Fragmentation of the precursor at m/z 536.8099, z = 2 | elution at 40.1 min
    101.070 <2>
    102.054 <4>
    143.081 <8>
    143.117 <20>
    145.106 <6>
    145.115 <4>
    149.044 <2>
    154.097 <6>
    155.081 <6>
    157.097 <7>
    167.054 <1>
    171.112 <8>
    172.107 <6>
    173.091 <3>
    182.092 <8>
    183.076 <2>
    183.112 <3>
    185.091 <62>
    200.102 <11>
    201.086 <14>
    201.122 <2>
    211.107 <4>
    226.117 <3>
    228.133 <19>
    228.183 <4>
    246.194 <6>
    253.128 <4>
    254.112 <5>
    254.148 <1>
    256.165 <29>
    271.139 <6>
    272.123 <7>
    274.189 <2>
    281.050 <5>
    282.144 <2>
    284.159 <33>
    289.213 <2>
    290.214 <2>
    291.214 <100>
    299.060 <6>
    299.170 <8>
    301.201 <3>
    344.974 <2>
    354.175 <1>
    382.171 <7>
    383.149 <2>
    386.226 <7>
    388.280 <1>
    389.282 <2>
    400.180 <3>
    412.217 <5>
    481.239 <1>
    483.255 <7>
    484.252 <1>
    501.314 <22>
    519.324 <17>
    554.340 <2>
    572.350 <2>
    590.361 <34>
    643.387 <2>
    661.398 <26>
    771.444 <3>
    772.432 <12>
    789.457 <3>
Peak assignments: [(291.21, "y1"), (519.32, "y3"), (590.36, "y4"), (661.40, "y5"), (789.46, "y6"), (185.09, "b2"), (284.16, "b3"), (412.22, "b4"), (483.26, "b5"), (274.19, "y1-NH3"), (501.31, "y3-H2O"), (572.35, "y4-H2O"), (643.39, "y5-H2O"), (771.44, "y6-H2O"), (772.43, "y6-NH3"), (386.23, "y6-H2O^2+"), (157.10, "a2"), (256.17, "a3"), (143.08, "int(AA)"), (143.12, "int(AV-CO)"), (171.11, "int(AV)"), (172.11, "int(QA-CO)"), (173.09, "int(AE-CO)"), (183.08, "int(AE-H2O)"), (200.10, "int(QA)"), (201.09, "int(AE)"), (228.13, "int(VQ)"), (254.11, "int(AAE-H2O)"), (271.14, "int(QAA)"), (272.12, "int(AAE)"), (299.17, "int(AVQ)"), (400.18, "int(QAAE)"), (101.07, "Imm-Q"), (102.05, "Imm-E")]
Ranked matches: {"(ac)-AAVQAAEVK(itraq4)": "99%"}
Modified residues: acetylation on the N-terminus and an iTRAQ 4-plex tag on K9; Elemental formula: C44[13C]3H81N12[15N]O15; Error: +0.6 ppm; Explained intensity: 83%; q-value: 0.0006; Protein: Lysine--tRNA ligase (KARS1, Q15046); Position in protein: 2-10; Protein's organism: Homo sapiens; Observed mass: 1071.605 Da; Stretches of unproven order: A1-A2, E7-V8

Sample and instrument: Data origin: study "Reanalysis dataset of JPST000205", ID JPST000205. The analysed material came from Homo sapiens. Sample details: strain: HCT116; material: cells; health: colorectal cancer; itraq mix: metastatic clone (116, 117) vs non-metastatic parent clone (114, 115). The enzyme used for digestion was trypsin. The data come from LTQ Orbitrap Velos.